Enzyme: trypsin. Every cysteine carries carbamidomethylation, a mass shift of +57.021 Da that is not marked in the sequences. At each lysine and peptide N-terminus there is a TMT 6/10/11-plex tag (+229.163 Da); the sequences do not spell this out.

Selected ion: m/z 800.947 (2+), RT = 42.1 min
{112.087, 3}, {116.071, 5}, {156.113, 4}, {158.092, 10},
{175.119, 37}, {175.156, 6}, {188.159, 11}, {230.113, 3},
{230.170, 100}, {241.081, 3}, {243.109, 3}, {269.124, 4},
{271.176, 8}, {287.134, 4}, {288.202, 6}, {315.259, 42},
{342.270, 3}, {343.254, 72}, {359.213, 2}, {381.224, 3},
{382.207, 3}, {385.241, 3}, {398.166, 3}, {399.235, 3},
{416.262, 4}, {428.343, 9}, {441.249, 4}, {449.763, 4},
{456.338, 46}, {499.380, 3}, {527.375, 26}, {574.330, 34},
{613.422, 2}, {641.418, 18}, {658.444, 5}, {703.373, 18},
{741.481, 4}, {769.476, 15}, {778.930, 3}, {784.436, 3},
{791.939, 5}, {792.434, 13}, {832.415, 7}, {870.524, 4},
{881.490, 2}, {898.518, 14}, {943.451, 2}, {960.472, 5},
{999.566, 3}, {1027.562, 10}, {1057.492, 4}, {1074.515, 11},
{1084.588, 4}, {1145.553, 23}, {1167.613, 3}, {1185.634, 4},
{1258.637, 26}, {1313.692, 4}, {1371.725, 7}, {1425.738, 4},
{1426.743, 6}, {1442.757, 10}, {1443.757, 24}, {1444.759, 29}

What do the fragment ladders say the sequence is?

For the precursor at m/z 800.947 in charge state 2+, the neutral mass is 1599.879 Da.

y ladder from the C-terminus, baseline water + proton = 19.018:
y1 175.119: +156.101 = R
y2 288.202: +113.083 = L/I
y3 416.262: +128.060 = Q
y5 574.330: +158.068 = perhaps A + S, or G + T (order unknown)
y6 703.373: +129.043 = E
y7 832.415: +129.042 = E
y8 960.472: +128.057 = Q
y9 1074.515: +114.043 = N
y10 1145.553: +71.038 = A
y11 1258.637: +113.084 = L/I
Intact peptide (MH+) less the final y ion: 342.25 = L/I with the terminal +229.16

b fragments, read from the N-terminus, starting with one proton (1.007):
b1 343.254: +342.247 = L/I with the terminal +229.16
b2 456.338: +113.084 = L/I
b3 527.375: +71.037 = A
b4 641.418: +114.043 = N
b5 769.476: +128.058 = Q
b6 898.518: +129.042 = E
b7 1027.562: +129.044 = E
b8 1084.588: +57.026 = G
b9 1185.634: +101.046 = T
b10 1313.692: +128.058 = Q
End of the b ladder to MH+ - H2O: 269.18 = perhaps L/I + R (order unknown)

The matched sequence, LLANQEEGTQIR, has a theoretical mass of 1599.878 Da. Caveat: nothing in these steps tells L from I.

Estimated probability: 0.99
Peak assignments:
  175.119 y1
  288.202 y2
  416.262 y3
  574.330 y5
  703.373 y6
  832.415 y7
  960.472 y8
  1074.515 y9
  1145.553 y10
  1258.637 y11
  343.254 b1
  456.338 b2
  527.375 b3
  641.418 b4
  769.476 b5
  898.518 b6
  1027.562 b7
  1084.588 b8
  1185.634 b9
  1313.692 b10
  158.092 y1-NH3
  271.176 y2-NH3
  399.235 y3-NH3
  943.451 y8-NH3
  1057.492 y9-NH3
  881.490 b6-NH3
  1167.613 b9-H2O
  315.259 a1
  428.343 a2
  499.380 a3
  613.422 a4
  741.481 a5
  870.524 a6
  999.566 a7
  791.939 parent-H2O++
  792.434 parent-NH3++
  230.113 int(TQ)
  243.109 int(NQ)
  269.124 int(GTQ-H2O)
  287.134 int(GTQ)
  112.087 imm. R-NH3
  230.170 cleaved tag